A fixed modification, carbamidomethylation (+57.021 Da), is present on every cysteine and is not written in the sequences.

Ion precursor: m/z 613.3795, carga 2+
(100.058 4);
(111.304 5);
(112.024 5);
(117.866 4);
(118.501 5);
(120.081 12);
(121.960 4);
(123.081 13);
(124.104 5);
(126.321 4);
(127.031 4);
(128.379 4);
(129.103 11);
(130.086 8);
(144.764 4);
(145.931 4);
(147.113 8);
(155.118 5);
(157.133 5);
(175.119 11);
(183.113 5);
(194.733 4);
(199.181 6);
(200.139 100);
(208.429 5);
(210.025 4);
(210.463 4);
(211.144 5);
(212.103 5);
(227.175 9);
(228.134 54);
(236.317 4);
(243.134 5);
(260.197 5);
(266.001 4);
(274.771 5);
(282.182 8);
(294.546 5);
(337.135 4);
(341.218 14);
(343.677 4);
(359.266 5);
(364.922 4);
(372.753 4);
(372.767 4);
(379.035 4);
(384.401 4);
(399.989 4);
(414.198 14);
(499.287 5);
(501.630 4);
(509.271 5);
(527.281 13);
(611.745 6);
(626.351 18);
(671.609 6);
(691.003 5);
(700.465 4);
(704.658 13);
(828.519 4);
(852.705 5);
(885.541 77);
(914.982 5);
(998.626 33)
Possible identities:
1. NLIGGADIIVIK: 99%
Theoretical neutral mass: 1224.7442 Da
Precursor mass error: +0.2 ppm
Bond coverage: 7 of 11
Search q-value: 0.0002
Protein: Rho-related BTB domain-containing protein 3 (RHOBTB3, O94955)
Residues: 88-99
Organism: Homo sapiens
Assigned peaks: 129.103 -> y1-H2O; 130.086 -> y1-NH3; 147.113 -> y1; 199.181 -> int. LI-CO; 200.139 -> a2; 227.175 -> int. LI; 228.134 -> b2; 260.197 -> y2; 341.218 -> b3; 359.266 -> y3; 509.271 -> b6-NH3; 700.465 -> y6; 828.519 -> y8; 885.541 -> y9; 998.626 -> y10

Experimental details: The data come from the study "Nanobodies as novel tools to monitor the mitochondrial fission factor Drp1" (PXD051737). The sample was prepared from Homo sapiens. The digest was prepared with trypsin. Run on Q Exactive HF. The peak lists were processed by MaxQuant, which moves fragments of known charge to their 1+ m/z.